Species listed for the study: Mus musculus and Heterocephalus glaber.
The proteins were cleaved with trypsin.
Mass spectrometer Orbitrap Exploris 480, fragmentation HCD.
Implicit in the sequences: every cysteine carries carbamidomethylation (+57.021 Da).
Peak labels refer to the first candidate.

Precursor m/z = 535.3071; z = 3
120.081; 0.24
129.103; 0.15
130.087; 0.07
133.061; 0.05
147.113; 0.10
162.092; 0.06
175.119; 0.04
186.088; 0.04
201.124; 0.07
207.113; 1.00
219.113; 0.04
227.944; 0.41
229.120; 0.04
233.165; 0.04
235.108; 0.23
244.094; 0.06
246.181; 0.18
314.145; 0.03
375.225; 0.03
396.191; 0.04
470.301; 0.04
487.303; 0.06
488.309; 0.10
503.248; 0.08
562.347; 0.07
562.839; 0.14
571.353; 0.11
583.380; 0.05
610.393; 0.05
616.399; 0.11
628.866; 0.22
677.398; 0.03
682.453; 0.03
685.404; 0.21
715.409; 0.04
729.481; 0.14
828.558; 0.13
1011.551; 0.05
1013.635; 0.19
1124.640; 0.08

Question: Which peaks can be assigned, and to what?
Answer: 147.113 (y1); 246.181 (y2); 375.225 (y3); 488.309 (y4); 616.399 (y5); 729.481 (y6); 828.558 (y7); 1013.635 (y9); 571.353 (y10^2); 628.866 (y11^2); 685.404 (y12^2); 235.108 (b2); 129.103 (y1-H2O); 130.087 (y1-NH3); 470.301 (y4-H2O); 562.347 (y10-H2O^2); 562.839 (y10-NH3^2); 207.113 (a2); 186.088 (int(QG)); 201.124 (int(LD-CO)); 229.120 (int(LD)); 244.094 (int(DQ)); 314.145 (int(QGQ)); 120.081 (Imm-F)

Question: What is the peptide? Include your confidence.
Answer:
  SFLDQGQVLKLEVK (prob. 0.99)

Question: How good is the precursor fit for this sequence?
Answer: The error is +0.8 ppm, given a calculated m/z of 535.3066.

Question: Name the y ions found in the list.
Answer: y1, y2, y3, y4, y5, y6, y7, y9, y10, y11 and y12.

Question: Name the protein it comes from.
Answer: ATP synthase peripheral stalk subunit OSCP, mitochondrial (ATP5O, A0A0P6JFJ8, Heterocephalus glaber), residues 163 to 176; it is shared, with other genes numbering 1.